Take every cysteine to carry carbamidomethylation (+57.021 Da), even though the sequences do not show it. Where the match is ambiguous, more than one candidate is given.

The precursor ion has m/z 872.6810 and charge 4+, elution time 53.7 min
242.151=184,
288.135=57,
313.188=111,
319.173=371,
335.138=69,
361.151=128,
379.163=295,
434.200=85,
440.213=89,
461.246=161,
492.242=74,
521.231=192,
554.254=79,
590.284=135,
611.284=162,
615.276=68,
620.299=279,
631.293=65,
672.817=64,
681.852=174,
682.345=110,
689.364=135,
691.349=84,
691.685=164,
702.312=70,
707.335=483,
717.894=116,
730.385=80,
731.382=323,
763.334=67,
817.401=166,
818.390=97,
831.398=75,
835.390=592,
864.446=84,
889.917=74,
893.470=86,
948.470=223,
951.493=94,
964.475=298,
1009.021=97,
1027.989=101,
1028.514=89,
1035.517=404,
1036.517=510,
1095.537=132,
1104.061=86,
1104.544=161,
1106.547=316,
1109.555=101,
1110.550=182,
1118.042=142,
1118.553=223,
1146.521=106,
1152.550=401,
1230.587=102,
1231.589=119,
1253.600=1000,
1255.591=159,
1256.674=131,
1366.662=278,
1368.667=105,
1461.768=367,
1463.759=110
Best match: IQAVYHVTQHANVPLNDNGYFASLQSVSDGSR
Certainty: 99%
Modifications: none
Molecular formula: C152H231N45O50
Bonds covered: 16 of 31
Precursor neutral mass: 3486.695 Da
Order taken from the database: I1-Q2, V4-N12, P14-N16, D17-G19, G30-R32
Peak assignments:
y(3) +GSR 319.173
y(4) +D 434.200
y(5) +S 521.231
y(6) +V 620.299
y(7) +S 707.335
y(8) +Q 835.390
y(9) +L 948.470
y(10) +S 1035.517
y(11) +A 1106.547
y(12) +F 1253.600
b(2) +IQ 242.151
b(3) +A 313.188
b(12)(2+) 681.852
b(13) +V 1461.768
b(13)(2+) 731.382
b(16)(2+) +PLN 893.470
b(19)(2+) +DNG 1036.517
b(19)(3+) 691.349
b(20)(2+) +Y 1118.042
b(22)(3+) +FA 818.390
b(19)-NH3(2+) 1027.989
b(20)-NH3(2+) 1109.555
int. NGY 335.138
int. PLND 440.213
int. PLNDN 554.254
b(19)(3+) M+1 691.685
b(20)(2+) M+1 1118.553
Likely interfering peptide: NTYITGMFQVEGGTAR, charge 2, m/z 872.92; its peaks: b(3) 379.163, y(5) 461.246, b(4) 492.242, y(11) 1152.550

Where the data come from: Enzyme used for proteolysis: trypsin. Peptides were fragmented with HCD.